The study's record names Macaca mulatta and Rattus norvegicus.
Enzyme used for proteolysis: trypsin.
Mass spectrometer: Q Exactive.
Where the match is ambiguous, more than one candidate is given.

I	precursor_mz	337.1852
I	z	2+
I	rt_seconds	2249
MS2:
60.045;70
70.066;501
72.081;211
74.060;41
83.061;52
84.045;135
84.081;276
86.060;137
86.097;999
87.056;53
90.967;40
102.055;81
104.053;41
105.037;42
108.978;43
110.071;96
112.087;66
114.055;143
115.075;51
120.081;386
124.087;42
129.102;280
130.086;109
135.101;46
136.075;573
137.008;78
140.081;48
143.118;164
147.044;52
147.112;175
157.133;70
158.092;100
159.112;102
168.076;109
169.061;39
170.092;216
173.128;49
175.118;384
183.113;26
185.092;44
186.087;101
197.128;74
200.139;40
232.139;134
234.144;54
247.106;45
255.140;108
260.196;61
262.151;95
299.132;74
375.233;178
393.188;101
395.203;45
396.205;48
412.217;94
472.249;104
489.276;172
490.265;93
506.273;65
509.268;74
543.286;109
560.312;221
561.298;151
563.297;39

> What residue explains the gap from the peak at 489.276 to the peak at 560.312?
The gap equals 71.036 and corresponds to alanine (A), which has a residue mass of 71.037.

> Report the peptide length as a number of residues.
7 residues long.

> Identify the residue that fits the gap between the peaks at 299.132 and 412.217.
Between the peaks lies a gap of 113.085, matching leucine or isoleucine (L/I), for which the residue mass is 113.084.

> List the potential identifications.
(+42.01)-AAGGLSR [98%]

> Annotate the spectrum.
60.05: immonium S | 86.06: a1 | 86.10: immonium L/I | 112.09: immonium R-NH3 | 114.06: b1 | 158.09: y1-NH3 | 175.12: y1 | 185.09: b2 | 186.09: internal AGG | 262.15: y2 | 299.13: b4 | 375.23: y3 | 412.22: b5 | 472.25: y5-NH3 | 489.28: y5 | 543.29: y6-NH3 | 560.31: y6

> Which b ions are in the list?
b1, b2, b4 and b5.

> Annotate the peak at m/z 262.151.
The peak at m/z 262.151 is assigned to y2, which represents the last 2 residues (SR), charge 1+.

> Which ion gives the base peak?
The peak at m/z 86.097 comes from immonium L/I, that is, the immonium ion of leucine or isoleucine.